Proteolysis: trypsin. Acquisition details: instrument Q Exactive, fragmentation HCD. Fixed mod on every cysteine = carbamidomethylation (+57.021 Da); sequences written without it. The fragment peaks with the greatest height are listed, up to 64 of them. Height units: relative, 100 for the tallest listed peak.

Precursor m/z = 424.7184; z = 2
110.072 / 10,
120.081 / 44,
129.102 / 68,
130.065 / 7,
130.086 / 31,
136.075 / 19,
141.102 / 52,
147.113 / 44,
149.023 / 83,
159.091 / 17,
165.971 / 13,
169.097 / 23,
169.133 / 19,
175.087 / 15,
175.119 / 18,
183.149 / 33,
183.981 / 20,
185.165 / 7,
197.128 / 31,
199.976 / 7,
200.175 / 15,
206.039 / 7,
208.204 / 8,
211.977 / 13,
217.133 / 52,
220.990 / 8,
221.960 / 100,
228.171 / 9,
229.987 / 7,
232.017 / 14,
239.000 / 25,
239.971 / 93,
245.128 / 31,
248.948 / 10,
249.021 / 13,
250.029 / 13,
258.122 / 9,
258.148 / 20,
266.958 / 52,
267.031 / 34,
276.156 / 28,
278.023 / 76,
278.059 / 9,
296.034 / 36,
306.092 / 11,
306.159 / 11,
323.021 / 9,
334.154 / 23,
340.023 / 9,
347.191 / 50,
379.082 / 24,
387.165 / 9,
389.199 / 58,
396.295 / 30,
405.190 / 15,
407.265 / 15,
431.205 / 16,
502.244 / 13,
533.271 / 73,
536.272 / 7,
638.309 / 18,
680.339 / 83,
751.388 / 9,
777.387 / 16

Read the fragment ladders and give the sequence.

The precursor at m/z 424.7184 with charge 2+ has a neutral mass of 847.422 Da.

Series: y; read from: C-terminus; start: water plus a proton (19.018):
y1 147.113: +128.095 = K
y2 276.156: +129.043 = E
y3 347.191: +71.035 = A
y4 533.271: +186.080 = W
y5 680.339: +147.068 = F
y6 777.387: +97.048 = P
How far from the last y ion to MH+? 71.04 = A

From the N-terminus, the b series, with one proton (1.007) as its origin:
b2 169.097: +168.090 = possibly A + P (order not shown)
b4 502.244: +333.147 = possibly F + W (order not shown)
Going from the last b ion to the whole peptide (MH+ minus water): 328.17 = an unassigned stretch

It matches APFWAEK, which is 847.423 Da by calculation.

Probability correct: 99%
Peaks accounted for: [(120.081, "immonium F"), (129.102, "y1-H2O"), (130.086, "y1-NH3"), (141.102, "a2"), (147.113, "y1"), (159.091, "immonium W"), (169.097, "b2"), (276.156, "y2"), (347.191, "y3"), (387.165, "int(WAE)"), (389.199, "y6 2+"), (405.190, "int(FWA)"), (431.205, "int(PFW)"), (502.244, "b4"), (533.271, "y4"), (680.339, "y5"), (777.387, "y6")]